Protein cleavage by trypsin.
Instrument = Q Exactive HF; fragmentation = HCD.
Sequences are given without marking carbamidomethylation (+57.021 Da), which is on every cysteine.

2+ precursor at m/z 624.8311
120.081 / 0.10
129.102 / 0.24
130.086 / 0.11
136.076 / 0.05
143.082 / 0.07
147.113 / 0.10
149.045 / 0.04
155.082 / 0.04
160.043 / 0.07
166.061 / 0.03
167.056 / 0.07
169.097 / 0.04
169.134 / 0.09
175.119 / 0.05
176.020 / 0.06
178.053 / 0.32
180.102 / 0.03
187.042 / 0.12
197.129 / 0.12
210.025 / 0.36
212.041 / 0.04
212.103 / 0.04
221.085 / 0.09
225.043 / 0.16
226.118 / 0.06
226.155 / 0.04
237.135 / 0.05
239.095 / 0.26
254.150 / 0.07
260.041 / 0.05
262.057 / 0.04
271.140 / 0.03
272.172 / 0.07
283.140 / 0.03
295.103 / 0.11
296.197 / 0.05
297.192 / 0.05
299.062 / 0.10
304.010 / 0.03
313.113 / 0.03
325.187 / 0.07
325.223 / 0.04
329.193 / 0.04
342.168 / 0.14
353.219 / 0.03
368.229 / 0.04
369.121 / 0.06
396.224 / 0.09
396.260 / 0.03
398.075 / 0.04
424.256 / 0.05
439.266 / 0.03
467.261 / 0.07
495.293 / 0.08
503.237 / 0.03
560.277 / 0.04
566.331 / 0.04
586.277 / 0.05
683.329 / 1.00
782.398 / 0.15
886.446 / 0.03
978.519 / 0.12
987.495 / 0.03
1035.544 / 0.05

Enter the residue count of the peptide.
13 residues long.

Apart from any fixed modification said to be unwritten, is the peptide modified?
Nope.

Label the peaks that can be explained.
y1 +R 175.119, y3 +PG 329.193, y5 +PC 586.277, y6 +P 683.329, y6++ 342.168, y7 +V 782.398, y9 +PV 978.519, y10 +G 1035.544, b2 +AA 143.082, b4 +AG 271.140, b6 +PV 467.261, b7 +V 566.331, a6 439.266, internal-AGP 226.118, internal-GPV 254.150, internal-PVV 296.197, internal-AGPV 325.187, internal-GPVV 353.219

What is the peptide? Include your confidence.
AAAGPVVPPCPGR
Match confidence: 99%
Runners-up: none close

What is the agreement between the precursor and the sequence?
The m/z calculates to 624.8295, so the error is +2.5 ppm.